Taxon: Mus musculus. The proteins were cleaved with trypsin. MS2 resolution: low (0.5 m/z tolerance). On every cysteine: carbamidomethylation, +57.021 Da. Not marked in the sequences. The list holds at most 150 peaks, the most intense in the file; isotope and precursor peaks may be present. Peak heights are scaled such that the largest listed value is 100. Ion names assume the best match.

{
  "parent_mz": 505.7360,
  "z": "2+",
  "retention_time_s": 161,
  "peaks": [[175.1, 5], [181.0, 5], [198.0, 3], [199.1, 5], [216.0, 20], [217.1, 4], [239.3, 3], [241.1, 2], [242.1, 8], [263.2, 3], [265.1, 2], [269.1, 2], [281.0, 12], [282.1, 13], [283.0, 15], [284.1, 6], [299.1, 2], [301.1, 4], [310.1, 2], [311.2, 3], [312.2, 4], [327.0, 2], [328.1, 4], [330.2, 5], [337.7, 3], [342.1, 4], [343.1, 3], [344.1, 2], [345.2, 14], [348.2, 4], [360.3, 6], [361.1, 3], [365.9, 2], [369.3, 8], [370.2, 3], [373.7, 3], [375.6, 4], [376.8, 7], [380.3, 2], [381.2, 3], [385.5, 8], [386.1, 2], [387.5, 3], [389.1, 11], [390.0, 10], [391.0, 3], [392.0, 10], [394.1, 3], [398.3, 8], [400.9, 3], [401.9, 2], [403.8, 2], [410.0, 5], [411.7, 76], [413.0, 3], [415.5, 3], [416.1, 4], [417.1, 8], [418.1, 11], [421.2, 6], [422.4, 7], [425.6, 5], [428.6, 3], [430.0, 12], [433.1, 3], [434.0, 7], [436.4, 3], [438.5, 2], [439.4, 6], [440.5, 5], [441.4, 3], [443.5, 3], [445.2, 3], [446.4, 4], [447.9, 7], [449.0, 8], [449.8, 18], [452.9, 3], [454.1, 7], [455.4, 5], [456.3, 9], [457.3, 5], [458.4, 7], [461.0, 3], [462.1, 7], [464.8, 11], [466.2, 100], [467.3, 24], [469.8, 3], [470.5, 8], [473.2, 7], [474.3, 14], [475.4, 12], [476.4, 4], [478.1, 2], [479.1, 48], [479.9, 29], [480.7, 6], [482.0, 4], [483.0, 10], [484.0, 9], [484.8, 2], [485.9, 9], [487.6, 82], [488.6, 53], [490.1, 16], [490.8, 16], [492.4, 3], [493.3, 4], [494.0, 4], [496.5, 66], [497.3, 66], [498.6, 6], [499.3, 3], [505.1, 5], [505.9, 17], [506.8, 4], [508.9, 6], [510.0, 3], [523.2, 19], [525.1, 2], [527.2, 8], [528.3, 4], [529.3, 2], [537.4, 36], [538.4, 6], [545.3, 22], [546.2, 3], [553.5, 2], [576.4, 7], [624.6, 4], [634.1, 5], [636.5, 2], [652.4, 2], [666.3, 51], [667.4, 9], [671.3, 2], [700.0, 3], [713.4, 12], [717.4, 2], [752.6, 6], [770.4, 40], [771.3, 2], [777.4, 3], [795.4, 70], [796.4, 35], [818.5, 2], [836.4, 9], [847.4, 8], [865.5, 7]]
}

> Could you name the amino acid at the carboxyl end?
Arginine [R].

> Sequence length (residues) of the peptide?
The peptide has 9 residues.

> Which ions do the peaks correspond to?
- 175.1: y1
- 199.1: b2-NH3
- 216.0: b2
- 312.2: y2
- 345.2: b3
- 369.3: y3
- 398.3: y7++
- 456.3: b4-H2O
- 466.2: y4
- 467.3: y4 M+1
- 474.3: b4
- 496.5: p-H2O++
- 527.2: b5-H2O
- 537.4: y5
- 538.4: y5 M+1
- 545.3: b5
- 546.2: b5 M+1
- 666.3: y6
- 667.4: y6 M+1
- 777.4: y7-H2O
- 795.4: y7
- 796.4: y7 M+1
- 836.4: b8

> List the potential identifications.
1. SQEEAPGHR (0.99)